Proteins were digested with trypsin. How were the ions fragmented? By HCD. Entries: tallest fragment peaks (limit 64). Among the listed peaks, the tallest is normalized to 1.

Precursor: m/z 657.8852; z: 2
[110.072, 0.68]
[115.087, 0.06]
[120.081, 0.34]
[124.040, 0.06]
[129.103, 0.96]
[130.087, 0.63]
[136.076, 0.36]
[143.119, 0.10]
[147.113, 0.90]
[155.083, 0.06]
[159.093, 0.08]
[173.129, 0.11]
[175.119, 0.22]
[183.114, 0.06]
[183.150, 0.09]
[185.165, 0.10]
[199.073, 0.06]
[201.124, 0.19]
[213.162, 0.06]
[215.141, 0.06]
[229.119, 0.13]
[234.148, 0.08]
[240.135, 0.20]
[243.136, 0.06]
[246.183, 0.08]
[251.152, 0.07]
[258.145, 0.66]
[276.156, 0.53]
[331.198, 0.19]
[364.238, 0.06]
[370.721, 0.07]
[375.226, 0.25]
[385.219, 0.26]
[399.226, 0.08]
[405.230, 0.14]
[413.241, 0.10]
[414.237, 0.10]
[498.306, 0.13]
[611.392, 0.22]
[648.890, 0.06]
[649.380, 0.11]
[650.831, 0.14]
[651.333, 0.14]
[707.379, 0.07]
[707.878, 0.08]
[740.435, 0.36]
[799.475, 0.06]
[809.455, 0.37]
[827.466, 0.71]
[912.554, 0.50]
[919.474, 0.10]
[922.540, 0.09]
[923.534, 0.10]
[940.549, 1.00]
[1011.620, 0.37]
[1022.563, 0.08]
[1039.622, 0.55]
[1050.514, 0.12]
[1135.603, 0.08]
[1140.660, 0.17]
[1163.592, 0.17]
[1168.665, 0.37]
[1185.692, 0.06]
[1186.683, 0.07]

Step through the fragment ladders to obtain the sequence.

The neutral mass is 1313.756 Da for the 2+ precursor at m/z 657.8852.

From the C-terminus, the y series, with water plus one proton (19.018) as its origin:
y1 147.113: +128.095 = K
y2 276.156: +129.043 = E
y3 375.226: +99.070 = V
Mass difference, last y ion to MH+: 939.54 = an unassigned stretch

The b ladder begins at 1.007 (a proton) and is read from the N-terminus:
b? 385.219: +384.212 = an unassigned stretch
b? 498.306: +113.087 = L/I
b? 611.392: +113.086 = L/I
b? 740.435: +129.043 = E
b? 827.466: +87.031 = S
b? 940.549: +113.083 = L/I
b? 1039.622: +99.073 = V
b? 1168.665: +129.043 = E
MH+ - H2O - last b ion: 128.09 = K

Putting the steps together: <gap 384.212>LLESLVEK. This is not a full sequence. Read L as L or I.

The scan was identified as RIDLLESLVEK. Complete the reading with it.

RID weighs 384.212, for the gap of 384.212.
Total: 1313.755 Da calculated, 1313.756 Da from the precursor.

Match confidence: confident
Ion assignments: 129.103 [y1-H2O], 130.087 [y1-NH3], 147.113 [y1], 173.129 [int SL-CO], 183.114 [int SL-H2O], 185.165 [int LV-CO], 201.124 [int SL], 213.162 [int LV], 215.141 [int LE-CO], 229.119 [int ID], 243.136 [int LE], 258.145 [y2-H2O], 276.156 [y2], 370.721 [b6^2], 375.226 [y3], 385.219 [b3], 405.230 [b7-H2O^2], 414.237 [b7^2], 498.306 [b4], 611.392 [b5], 648.890 [precursor-H2O^2], 649.380 [precursor-NH3^2], 740.435 [b6], 799.475 [a7], 809.455 [b7-H2O], 827.466 [b7], 912.554 [a8], 922.540 [b8-H2O], 940.549 [b8], 1011.620 [a9], 1039.622 [b9], 1140.660 [y10-H2O], 1168.665 [b10]